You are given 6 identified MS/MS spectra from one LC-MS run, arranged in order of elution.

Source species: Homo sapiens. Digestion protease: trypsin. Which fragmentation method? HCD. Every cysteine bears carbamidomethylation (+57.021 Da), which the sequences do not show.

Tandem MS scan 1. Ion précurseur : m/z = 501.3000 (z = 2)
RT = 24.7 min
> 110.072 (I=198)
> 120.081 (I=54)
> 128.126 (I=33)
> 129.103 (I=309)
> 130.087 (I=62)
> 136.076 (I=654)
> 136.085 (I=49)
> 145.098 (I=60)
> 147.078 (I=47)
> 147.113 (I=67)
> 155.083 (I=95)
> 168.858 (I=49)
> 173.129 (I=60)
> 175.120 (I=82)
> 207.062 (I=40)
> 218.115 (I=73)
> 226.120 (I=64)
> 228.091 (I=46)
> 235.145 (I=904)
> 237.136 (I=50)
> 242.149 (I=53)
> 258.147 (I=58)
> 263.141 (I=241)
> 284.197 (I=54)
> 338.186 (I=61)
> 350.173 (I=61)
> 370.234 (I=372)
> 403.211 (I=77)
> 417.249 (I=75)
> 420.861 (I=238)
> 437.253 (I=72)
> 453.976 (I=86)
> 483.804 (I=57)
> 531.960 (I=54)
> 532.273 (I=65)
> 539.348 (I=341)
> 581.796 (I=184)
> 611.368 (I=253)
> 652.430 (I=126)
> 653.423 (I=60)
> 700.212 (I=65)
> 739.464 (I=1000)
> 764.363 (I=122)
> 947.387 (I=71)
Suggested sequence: YVSLHVRK 95%
Assigned peaks: y6 at 739.464, a2 at 235.145, imm. Y at 136.076, y6^2 at 370.234, y4 at 539.348, y1-H2O at 129.103, b2 at 263.141, imm. H at 110.072, y5 at 652.430, int. VSLH at 437.253, y1 at 147.113, y1-NH3 at 130.087, int. SLH at 338.186, b3 at 350.173, int. HV at 237.136

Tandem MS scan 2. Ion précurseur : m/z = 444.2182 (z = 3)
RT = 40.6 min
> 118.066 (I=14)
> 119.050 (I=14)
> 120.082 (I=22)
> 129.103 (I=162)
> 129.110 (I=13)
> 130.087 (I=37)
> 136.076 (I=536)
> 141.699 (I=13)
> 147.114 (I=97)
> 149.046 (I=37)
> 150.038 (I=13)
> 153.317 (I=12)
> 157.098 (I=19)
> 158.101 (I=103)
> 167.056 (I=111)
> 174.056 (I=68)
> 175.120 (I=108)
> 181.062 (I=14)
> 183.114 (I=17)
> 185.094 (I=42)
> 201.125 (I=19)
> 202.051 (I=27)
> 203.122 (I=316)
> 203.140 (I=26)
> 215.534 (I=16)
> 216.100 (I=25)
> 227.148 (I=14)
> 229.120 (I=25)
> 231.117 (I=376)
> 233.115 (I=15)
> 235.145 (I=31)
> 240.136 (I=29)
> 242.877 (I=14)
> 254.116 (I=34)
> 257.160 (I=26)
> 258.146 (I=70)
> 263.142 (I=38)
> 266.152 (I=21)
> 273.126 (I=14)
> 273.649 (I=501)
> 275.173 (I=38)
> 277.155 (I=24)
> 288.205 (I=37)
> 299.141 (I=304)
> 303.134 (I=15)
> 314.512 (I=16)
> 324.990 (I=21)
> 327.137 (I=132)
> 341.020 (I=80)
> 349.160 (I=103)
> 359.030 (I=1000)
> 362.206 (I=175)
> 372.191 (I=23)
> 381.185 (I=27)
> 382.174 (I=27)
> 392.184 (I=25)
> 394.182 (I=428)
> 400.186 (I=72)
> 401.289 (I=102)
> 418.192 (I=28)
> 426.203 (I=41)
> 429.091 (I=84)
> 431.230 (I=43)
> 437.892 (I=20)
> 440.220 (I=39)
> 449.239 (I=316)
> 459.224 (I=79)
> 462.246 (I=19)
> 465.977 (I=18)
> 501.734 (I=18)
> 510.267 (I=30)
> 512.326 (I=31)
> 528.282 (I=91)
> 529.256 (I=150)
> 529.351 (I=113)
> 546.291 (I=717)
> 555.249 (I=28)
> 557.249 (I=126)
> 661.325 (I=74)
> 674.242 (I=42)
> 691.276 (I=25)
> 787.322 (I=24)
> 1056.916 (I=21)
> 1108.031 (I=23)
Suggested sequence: MVYYLDPSSQK 99%
Assigned peaks: y5 at 546.291, imm. Y at 136.076, y5^2 at 273.649, b3 at 394.182, b2 at 231.117, y4 at 449.239, a2 at 203.122, int. YY-CO at 299.141, y3 at 362.206, y1-H2O at 129.103, a4 at 529.256, int. YY at 327.137, b4 at 557.249, y1 at 147.114, y5-H2O at 528.282, y6 at 661.325, int. PSSQ at 400.186, y2-NH3 at 258.146, y4-H2O at 431.230, int. PS at 185.094, int. VYY at 426.203, int. YYL at 440.220, y2 at 275.173, int. VY at 263.142, y1-NH3 at 130.087, int. VY-CO at 235.145, int. YYLD at 555.249, y2-H2O at 257.160, int. SQ at 216.100, int. LD at 229.120, int. YLD at 392.184, int. YL at 277.155, int. LD-CO at 201.125, int. PS-CO at 157.098, int. SSQ at 303.134

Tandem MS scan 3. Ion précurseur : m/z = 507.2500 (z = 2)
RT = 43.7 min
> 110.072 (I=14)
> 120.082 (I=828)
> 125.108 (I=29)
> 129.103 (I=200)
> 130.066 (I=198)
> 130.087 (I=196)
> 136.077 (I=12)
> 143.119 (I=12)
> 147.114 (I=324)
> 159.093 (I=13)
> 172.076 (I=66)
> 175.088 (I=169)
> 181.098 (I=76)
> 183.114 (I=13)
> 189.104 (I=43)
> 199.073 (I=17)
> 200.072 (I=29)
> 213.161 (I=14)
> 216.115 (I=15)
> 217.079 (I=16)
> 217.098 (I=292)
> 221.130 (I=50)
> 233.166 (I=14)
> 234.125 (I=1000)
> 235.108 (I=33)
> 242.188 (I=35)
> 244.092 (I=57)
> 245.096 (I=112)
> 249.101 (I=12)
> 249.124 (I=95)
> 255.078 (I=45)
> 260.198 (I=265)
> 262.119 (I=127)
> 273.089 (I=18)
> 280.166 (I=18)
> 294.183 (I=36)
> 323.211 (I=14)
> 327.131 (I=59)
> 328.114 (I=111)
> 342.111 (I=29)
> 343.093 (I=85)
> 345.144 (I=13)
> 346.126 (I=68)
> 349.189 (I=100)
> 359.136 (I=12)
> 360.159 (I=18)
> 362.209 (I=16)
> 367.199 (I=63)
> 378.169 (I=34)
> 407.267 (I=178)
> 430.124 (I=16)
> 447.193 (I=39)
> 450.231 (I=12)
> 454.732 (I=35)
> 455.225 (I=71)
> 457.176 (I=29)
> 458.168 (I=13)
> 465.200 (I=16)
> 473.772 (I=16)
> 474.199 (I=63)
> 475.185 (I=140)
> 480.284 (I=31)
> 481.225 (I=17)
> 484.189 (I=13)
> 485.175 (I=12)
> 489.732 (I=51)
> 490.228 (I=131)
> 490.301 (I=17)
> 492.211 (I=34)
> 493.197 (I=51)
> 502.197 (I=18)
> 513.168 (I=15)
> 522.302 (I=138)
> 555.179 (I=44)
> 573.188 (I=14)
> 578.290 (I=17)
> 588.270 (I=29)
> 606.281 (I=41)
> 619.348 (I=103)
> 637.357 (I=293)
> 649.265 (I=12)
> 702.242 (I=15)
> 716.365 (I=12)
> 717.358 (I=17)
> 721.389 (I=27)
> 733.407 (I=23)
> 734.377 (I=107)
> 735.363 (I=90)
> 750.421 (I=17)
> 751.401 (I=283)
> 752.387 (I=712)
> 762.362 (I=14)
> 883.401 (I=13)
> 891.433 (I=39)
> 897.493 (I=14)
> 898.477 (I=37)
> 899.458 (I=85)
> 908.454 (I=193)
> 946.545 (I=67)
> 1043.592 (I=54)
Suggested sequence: NFN[Deamidated]ETFLK 90%
Assigned peaks: a2 at 234.125, imm. F at 120.082, y6 at 752.387, y1 at 147.114, y5 at 637.357, y2 at 260.198, y1-H2O at 129.103, y1-NH3 at 130.087, y3 at 407.267, b2 at 262.119, b2-NH3 at 245.096, int. N[Deamidated]ET-H2O at 328.114, y6-H2O at 734.377, y5-H2O at 619.348, int. TF at 249.124, y6-NH3 at 735.363, y7 at 899.458, int. N[Deamidated]ET at 346.126, int. FN[Deamidated]ET at 493.197, int. TF-CO at 221.130, y2-H2O at 242.188, int. ETF at 378.169, int. ETF-H2O at 360.159, y4-H2O at 490.301, int. TFL at 362.209, y7^2 at 450.231, b3-H2O at 359.136

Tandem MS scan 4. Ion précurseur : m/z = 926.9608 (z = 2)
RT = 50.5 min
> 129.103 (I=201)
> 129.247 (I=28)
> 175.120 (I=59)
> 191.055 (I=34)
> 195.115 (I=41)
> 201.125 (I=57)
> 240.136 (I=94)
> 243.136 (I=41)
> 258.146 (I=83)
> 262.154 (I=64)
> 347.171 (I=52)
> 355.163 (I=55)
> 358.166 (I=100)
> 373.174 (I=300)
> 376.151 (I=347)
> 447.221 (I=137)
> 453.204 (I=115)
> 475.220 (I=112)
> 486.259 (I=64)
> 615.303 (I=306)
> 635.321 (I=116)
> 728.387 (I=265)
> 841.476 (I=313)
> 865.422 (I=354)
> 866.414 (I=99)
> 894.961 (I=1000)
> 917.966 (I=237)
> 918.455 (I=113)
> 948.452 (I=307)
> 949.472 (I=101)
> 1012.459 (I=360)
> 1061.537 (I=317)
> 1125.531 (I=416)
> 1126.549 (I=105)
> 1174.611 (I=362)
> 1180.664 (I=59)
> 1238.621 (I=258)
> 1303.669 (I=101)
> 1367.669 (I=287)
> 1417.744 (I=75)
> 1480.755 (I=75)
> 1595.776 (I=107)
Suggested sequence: KEDLELIM[Oxidation]TEMEISR 98%
Assigned peaks: p-CH4SO^2 at 894.961, y9 at 1125.531, y8 at 1012.459, y7 at 865.422, y9-CH4SO at 1061.537, b7 at 841.476, y8-CH4SO at 948.452, b5 at 615.303, b3 at 373.174, y11 at 1367.669, b6 at 728.387, y10 at 1238.621, p-H2O^2 at 917.966, y5 at 635.321, p-NH3^2 at 918.455, y13 at 1595.776, y11-CH4SO at 1303.669, int. EDL at 358.166, b2-H2O at 240.136, b2 at 258.146, y12 at 1480.755, b4 at 486.259, y2 at 262.154, y1 at 175.120, int. IS at 201.125, b3-H2O at 355.163, int. LE at 243.136

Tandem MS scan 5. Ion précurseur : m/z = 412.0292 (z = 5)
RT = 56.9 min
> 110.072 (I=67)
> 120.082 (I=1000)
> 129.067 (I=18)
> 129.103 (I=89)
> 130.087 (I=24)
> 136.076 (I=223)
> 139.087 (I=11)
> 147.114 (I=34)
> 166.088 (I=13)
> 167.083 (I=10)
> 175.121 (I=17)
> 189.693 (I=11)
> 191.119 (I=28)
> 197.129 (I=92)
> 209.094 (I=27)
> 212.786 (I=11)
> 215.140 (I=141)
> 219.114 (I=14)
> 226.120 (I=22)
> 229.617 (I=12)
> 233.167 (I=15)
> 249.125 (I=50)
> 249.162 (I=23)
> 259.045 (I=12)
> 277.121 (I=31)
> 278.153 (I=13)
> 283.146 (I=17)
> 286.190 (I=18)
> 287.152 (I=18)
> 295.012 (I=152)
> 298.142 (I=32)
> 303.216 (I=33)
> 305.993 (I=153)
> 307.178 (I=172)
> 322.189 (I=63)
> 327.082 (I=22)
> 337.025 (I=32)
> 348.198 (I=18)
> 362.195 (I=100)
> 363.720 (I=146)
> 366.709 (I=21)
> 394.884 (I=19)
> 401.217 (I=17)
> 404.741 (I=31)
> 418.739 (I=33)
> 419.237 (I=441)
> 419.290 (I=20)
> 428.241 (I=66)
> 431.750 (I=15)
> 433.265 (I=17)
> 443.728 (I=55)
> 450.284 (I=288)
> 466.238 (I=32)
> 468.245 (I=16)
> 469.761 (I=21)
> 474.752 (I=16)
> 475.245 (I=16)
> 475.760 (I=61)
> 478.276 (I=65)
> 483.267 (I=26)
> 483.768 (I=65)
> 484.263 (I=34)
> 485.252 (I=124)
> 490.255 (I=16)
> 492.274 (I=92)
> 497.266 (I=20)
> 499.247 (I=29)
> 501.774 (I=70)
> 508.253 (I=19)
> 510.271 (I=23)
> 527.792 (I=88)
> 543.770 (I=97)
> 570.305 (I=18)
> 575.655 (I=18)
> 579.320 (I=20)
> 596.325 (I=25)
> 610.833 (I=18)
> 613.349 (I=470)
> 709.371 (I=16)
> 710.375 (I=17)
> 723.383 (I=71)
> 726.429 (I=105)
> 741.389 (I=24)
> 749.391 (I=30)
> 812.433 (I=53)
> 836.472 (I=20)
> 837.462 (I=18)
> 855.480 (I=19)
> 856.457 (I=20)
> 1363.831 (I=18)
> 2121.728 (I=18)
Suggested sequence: NKIETHLFAFEIYFRK 99%
Assigned peaks: imm. F at 120.082, y4 at 613.349, y6-H2O^2 at 419.237, y3 at 450.284, imm. Y at 136.076, y4^2 at 307.178, y5^2 at 363.720, y5 at 726.429, b6^2 at 362.195, b8^2 at 492.274, y1-H2O at 129.103, b9^2 at 527.792, b6 at 723.383, y7^2 at 501.774, imm. H at 110.072, y6^2 at 428.241, int. FE-CO at 249.125, y1 at 147.114, y2 at 303.216, b7^2 at 418.739, int. FE at 277.121, int. FA-CO at 191.119, b8-H2O^2 at 483.267, y4-NH3 at 596.325, y1-NH3 at 130.087, b2-NH3 at 226.120, b7 at 836.472, y6 at 855.480, y9^2 at 610.833, y6-H2O at 837.462, y2-NH3 at 286.190, y3-NH3 at 433.265, b10^3 at 401.217, b4-NH3 at 468.245, int. FA at 219.114

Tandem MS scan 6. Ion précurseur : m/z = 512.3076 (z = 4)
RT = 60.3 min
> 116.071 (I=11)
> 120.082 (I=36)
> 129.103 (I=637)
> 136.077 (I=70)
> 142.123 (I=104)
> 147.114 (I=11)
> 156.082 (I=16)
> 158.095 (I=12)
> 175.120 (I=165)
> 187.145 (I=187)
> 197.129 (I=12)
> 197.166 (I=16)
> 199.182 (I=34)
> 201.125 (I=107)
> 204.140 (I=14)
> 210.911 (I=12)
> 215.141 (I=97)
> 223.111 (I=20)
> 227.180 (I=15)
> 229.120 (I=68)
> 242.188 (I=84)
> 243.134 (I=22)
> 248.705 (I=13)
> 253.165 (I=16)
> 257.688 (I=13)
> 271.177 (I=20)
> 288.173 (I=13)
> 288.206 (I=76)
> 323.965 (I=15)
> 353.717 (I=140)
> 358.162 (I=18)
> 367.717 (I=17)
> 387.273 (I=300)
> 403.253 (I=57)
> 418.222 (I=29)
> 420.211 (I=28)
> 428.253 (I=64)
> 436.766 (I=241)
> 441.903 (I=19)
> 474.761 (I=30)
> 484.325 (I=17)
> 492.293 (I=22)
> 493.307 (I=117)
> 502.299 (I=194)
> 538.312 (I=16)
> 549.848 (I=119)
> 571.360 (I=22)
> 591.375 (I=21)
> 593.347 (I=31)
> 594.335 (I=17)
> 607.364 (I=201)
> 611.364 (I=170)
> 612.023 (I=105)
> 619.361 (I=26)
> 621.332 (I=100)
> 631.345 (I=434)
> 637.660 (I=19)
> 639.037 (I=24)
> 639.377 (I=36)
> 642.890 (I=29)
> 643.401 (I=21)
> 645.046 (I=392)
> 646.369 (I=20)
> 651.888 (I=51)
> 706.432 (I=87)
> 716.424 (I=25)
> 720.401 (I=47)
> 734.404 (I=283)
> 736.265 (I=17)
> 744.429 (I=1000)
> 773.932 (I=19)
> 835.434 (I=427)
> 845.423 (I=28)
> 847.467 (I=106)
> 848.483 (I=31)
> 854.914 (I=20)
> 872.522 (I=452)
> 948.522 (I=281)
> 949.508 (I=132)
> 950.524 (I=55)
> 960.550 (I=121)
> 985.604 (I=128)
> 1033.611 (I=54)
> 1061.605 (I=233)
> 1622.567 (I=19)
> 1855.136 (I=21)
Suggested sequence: ITLRSYVDLLKLEDVLR 99%
Assigned peaks: y6 at 744.429, y7 at 872.522, y5 at 631.345, y16^3 at 645.046, y3 at 387.273, b8 at 948.522, y7^2 at 436.766, b9 at 1061.605, y10^2 at 607.364, y4 at 502.299, a2 at 187.145, y15^3 at 611.364, y1 at 175.120, y8 at 985.604, y9^2 at 549.848, y8^2 at 493.307, int. DL-CO at 201.125, b2 at 215.141, int. LK at 242.188, y2 at 288.206, imm. Y at 136.077, int. DL at 229.120, y7-NH3^2 at 428.253, a9 at 1033.611, b11^2 at 651.888, b8^2 at 474.761, b11-H2O^2 at 642.890, int. LE at 243.134, b5 at 571.360, y2-NH3 at 271.177, int. LED at 358.162, b4 at 484.325, b6^2 at 367.717, y1-NH3 at 158.095, b2-H2O at 197.129